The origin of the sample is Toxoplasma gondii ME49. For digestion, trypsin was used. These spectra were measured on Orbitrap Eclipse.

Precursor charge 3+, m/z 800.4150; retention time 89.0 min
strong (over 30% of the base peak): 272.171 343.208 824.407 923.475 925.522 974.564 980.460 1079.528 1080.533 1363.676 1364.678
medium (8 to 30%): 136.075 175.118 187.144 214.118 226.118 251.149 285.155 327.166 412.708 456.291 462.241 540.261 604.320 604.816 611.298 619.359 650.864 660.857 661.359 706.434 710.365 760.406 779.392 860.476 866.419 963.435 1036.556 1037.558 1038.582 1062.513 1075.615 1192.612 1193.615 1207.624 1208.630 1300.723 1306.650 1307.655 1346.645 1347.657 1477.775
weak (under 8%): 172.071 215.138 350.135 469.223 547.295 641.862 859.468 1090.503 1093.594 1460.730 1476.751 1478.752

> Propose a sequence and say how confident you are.
LHM(ox)AAAVNVIGNLVNSC(cam)YLAPR
Match confidence: 0.99

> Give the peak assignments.
136.075,Imm-Y
172.071,int GN
175.118,y1
214.118,int VN
251.149,b2
272.171,y2
285.155,int AVN
343.208,y3
412.708,b8^2+
456.291,y4
462.241,b9^2+
469.223,b4
540.261,b5
547.295,b11^2+
604.320,b12^2+
604.816,b12^2+ iso1
611.298,b6
619.359,y5
660.857,b13^2+
661.359,b13^2+ iso1
710.365,b7
760.406,b8-CH4SO
779.392,y6
824.407,b8
866.419,y7
923.475,b9
963.435,y8-NH3
980.460,y8
1036.556,b10
1062.513,y9-NH3
1079.528,y9
1080.533,y9 iso1
1192.612,y10
1193.615,y10 iso1
1207.624,b12
1208.630,b12 iso1
1306.650,y11
1307.655,y11 iso1
1346.645,y12-NH3
1347.657,y12-NH3 iso1
1363.676,y12
1364.678,y12 iso1
1476.751,y13

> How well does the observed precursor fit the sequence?
With a calculated m/z of 800.4156, the error comes to -0.7 ppm.

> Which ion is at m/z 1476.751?
mz=1476.751; ion=y13; description=the last 13 residues (IGNLVNSCYLAPR), charge 1+

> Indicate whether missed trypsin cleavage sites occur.
Count: 0.